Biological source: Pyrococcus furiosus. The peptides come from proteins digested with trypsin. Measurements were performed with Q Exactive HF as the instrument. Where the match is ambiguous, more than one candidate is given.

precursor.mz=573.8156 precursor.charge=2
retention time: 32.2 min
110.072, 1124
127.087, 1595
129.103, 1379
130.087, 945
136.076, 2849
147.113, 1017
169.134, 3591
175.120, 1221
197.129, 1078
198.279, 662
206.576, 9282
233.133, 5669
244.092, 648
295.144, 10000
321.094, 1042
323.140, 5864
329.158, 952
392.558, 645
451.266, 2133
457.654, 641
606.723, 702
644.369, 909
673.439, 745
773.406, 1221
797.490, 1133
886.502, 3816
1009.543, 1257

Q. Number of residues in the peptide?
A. 9 amino acid residues.

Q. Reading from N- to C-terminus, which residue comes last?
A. That is arginine (R).

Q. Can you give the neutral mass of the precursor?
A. With 1.00728 as the proton mass, (m/z − 1.00728) × 2 = 1145.617 Da.

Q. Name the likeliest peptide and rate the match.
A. M[Oxidation]IIEENLIR
Confidence: 0.99

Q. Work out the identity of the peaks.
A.
y1: 175.12
y5: 644.37
y6: 773.41
y7: 886.50
b2-64: 197.13
a2: 233.13

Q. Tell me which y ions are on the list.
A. y1, y5, y6 and y7.